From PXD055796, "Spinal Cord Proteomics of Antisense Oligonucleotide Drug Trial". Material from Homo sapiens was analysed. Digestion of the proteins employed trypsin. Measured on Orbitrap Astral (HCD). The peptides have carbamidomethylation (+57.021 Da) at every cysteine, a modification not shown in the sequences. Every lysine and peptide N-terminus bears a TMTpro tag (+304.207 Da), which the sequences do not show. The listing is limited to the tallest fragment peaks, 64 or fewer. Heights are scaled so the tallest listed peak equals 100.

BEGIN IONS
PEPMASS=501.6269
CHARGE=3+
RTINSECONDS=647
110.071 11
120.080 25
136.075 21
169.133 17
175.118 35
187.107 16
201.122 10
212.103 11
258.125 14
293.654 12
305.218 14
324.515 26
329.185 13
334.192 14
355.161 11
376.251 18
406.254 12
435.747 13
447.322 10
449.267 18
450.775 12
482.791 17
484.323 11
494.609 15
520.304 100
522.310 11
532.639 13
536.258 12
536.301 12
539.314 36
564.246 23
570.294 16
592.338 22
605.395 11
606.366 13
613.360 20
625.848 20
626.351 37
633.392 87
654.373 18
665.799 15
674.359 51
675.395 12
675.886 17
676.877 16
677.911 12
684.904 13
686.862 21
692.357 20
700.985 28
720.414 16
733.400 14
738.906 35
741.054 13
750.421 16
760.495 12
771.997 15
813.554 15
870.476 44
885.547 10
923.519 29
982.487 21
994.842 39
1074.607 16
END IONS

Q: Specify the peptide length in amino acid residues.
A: 11 residues long.

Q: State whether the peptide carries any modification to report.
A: No, none.

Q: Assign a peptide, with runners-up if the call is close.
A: SGALPVAWLER, 0.98

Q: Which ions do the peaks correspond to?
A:
ion	m/z
b3	520.304
b4	633.392
y5	674.359
y7	870.476
y1	175.118
b2	449.267
y7(2+)	435.747
y4-17(2+)	293.654
a4	605.395

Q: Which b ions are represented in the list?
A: b2, b3 and b4.

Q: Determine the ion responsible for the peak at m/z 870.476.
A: m/z: 870.476 | Ion: y7 | Description: the last 7 residues (PVAWLER), charge 1+